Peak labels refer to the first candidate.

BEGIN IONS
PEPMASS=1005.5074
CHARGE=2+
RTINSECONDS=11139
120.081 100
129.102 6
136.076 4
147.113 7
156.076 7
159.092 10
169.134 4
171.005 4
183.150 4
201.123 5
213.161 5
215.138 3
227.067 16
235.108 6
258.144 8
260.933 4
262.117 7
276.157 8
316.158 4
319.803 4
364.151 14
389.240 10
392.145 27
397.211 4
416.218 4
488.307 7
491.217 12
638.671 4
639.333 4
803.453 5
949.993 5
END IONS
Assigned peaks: y1 = 147.113; y2 = 276.157; y3 = 389.240; y4 = 488.307; y7 = 803.453; b3 = 392.145; b4 = 491.217; y1-18 = 129.102; y2-18 = 258.144; b2-18 = 227.067; a3 = 364.151; internal SI = 201.123; internal LV = 213.161; internal NF = 262.117; Imm-F = 120.081
Shortlist:
#1 (ac)-SDFVNFNELVDSIVIEK (prob. 90%)
Elemental formula: C91H140N20O31; Theoretical neutral mass: 2008.9993 Da; Error: +0.5 ppm; Share of listed intensity explained: 76%; Bond coverage: 7 of 16; From protein: Nucleotidyl transferase AbiEii/AbiGii toxin family protein (PMI2316, B4F2G4); Measured neutral mass: 2009.000 Da; Order not fixed by the main ion series: S1-F3, N5-V10, D11-I13

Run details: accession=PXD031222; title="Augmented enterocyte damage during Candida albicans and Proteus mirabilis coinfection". Organisms in this study: Candida albicans and Proteus mirabilis HI4320. The sample: strain: HI4320; medium: KBM cell culture medium; treatment: none (unconditioned medium); time: 5 h. enzyme=trypsin. Instrument of acquisition: Q Exactive HF.